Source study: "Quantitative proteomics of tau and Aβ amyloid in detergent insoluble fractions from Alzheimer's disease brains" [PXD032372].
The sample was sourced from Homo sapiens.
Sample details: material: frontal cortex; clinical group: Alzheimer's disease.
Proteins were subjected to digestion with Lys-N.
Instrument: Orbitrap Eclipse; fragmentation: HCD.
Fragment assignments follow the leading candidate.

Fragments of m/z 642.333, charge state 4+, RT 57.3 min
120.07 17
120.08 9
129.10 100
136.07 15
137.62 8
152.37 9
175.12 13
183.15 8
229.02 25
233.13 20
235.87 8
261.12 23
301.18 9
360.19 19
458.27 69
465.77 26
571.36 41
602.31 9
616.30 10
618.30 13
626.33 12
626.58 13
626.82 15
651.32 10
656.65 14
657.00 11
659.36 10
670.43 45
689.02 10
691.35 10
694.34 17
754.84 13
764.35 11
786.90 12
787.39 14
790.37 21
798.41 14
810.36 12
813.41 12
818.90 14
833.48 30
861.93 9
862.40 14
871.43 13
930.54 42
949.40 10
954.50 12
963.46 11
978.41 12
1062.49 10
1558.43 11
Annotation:
ion	m/z
imm Y	136.07
y_1	175.12
y_4	458.27
y_8 2+	465.77
y_5	571.36
b_11-H2O 2+	602.31
parent-CH4SO 4+	626.33
parent-CH4SO 4+ isotope	626.58
parent-CH4SO 4+ 2nd isotope	626.82
b_6	659.36
y_6	670.43
b_14 2+	754.84
b_15-NH3 2+	810.36
y_22 3+	813.41
b_15 2+	818.90
y_7	833.48
y_8	930.54
y_17 2+	954.50
Hits:
* KM[Oxidation]NLGVGAYRDDN[Deamidated]GKPYVLPSVR, 0.75